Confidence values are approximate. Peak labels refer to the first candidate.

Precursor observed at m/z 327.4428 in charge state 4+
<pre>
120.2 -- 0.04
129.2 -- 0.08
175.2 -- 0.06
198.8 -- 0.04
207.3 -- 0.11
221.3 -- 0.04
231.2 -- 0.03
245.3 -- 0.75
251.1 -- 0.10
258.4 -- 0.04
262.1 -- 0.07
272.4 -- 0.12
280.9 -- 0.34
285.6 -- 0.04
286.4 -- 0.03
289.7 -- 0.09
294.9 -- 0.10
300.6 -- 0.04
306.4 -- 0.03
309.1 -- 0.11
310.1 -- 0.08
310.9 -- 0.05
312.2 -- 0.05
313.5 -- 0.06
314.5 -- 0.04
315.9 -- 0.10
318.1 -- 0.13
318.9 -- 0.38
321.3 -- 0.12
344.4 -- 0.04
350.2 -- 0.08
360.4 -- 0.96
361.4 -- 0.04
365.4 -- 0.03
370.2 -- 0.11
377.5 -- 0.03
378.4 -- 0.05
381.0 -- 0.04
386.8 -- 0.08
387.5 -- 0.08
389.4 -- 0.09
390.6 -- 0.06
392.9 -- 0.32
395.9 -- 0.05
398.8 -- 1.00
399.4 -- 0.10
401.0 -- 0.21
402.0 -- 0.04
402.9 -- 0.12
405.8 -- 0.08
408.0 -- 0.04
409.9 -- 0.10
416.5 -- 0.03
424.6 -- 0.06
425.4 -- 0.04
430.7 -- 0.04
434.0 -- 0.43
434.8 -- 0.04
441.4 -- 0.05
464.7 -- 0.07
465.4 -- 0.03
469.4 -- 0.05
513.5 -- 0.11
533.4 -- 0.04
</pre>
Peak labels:
| m/z | ion |
|---|---|
| 175.2 | y1 +R |
| 262.1 | y2 +S |
| 245.3 | y4^2 +VK |
| 360.4 | y6^2 +TE |
| 434.0 | y7^2 +F |
| 289.7 | y7^3 |
| 398.8 | y10^3 +KQA |
| 370.2 | b3 +LKQ |
| 441.4 | b4 +A |
| 294.9 | b5^2 +F |
| 409.9 | b7^2 +TE |
| 401.0 | b7-H2O^2 |
| 120.2 | imm(F) |
Candidates:
- LKQAFTEVKSR, 99%
Modifications: none
Chemical formula: C58H99N17O17
Error: +1.2 ppm
Share of listed intensity explained: 50%
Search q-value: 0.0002
Measured neutral mass: 1305.742 Da

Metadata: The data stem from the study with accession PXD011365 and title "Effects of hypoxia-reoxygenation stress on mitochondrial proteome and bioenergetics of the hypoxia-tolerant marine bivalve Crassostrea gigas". The sample comes from Magallana gigas. Conditions of this sample: material: gill mitochondria; extract: phosphoprotein-enriched mitochondrial proteins. Digestion of the proteins employed trypsin. Fragment masses are of low resolution, good to about 0.5 m/z.